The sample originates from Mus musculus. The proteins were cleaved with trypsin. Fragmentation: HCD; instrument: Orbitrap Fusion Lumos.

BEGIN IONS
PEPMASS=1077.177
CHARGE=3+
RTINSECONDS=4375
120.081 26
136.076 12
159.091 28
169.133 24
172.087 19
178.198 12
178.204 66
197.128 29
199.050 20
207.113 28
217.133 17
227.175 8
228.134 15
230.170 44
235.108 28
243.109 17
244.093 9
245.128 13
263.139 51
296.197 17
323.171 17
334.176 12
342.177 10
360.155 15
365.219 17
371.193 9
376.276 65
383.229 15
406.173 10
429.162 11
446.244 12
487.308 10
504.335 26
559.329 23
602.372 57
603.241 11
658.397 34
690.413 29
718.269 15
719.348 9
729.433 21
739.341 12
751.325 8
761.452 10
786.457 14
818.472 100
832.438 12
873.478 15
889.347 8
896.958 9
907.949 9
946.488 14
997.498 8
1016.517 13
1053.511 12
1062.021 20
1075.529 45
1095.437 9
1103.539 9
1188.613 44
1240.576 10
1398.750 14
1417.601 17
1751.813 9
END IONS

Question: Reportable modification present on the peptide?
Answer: Yes, this peptide carries a TMT 6/10/11-plex tag on the N-terminus, carbamidomethylation on C7, oxidation on M18 and carbamidomethylation on C19.

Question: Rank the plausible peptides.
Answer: (tmt)-ESLVAGC(cam)ELPLHQENSEM(ox)C(cam)NVVFPPQ, 0.98

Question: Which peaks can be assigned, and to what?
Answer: {"120.08": "imm. F", "228.13": "internal VAG", "230.17": "cleaved tag", "323.17": "y3-H2O", "446.24": "b2", "559.33": "b3", "658.40": "b4", "719.35": "internal PLHQEN", "729.43": "b5", "786.46": "b6", "832.44": "b13^2", "896.96": "b14^2", "946.49": "b7", "997.50": "b16^2", "1053.51": "b17-NH3^2", "1062.02": "b17^2", "1075.53": "b8", "1188.61": "b9", "1398.75": "b11"}

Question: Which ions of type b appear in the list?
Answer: b2, b3, b4, b5, b6, b7, b8, b9, b11, b13, b14, b16 and b17.

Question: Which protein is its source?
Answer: Microsomal triglyceride transfer protein large subunit (Mttp, O08601), residues 859 to 884.

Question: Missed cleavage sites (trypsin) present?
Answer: No, none.